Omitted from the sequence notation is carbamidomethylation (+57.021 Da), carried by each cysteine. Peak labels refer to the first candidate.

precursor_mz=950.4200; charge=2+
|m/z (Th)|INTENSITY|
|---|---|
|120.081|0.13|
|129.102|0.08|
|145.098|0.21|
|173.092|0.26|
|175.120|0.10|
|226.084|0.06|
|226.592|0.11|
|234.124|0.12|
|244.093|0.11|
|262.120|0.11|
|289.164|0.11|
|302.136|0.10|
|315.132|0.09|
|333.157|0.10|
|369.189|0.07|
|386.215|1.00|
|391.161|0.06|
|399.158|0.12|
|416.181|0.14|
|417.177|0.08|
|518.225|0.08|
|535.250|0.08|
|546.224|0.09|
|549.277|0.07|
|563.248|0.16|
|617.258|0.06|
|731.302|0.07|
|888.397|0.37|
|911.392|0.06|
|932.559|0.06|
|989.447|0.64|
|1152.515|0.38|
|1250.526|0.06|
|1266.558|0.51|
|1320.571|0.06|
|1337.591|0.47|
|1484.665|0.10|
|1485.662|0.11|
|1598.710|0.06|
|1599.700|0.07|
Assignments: y1 (175.12); y3 (289.16); y4 (386.22); y5 (549.28); y9 (888.40); y10 (989.45); y11 (1152.52); y12 (1266.56); y13 (1337.59); y14 (1484.67); y15 (1598.71); b2 (173.09); b3 (302.14); b4 (416.18); b5 (563.25); b8 (911.39); y4-NH3 (369.19); y13-NH3 (1320.57); b4-NH3 (399.16); b5-NH3 (546.22); b6-NH3 (617.26); b7-NH3 (731.30); a2 (145.10); a5 (535.25); internal D[Dehydrated]Q (226.08); internal NF-CO (234.12); internal EN (244.09); internal NF (262.12); internal AEN (315.13); internal NFA (333.16); internal ENF (391.16); imm F (120.08); y14 M+1 (1485.66); y15 M+1 (1599.70)
First choice: TAENFANYTGD[Dehydrated]QGYPGGR (prob. 0.85)
PTMs: dehydration on D11
Monoisotopic mass: 1898.8184 Da
Precursor mass error: +3.7 ppm
Explained intensity: 93%
Measured neutral mass: 1898.825 Da
Order taken from the database: T1-A2, G10-G13

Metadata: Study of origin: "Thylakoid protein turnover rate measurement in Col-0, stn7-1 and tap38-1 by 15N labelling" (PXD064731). Sample from Arabidopsis thaliana. Experimental condition: strain: Col-0; genotype: wild type; treatment: 15N metabolic labelling. The protease here was trypsin. MS2 spectra: HCD, acquired on Orbitrap Exploris 240.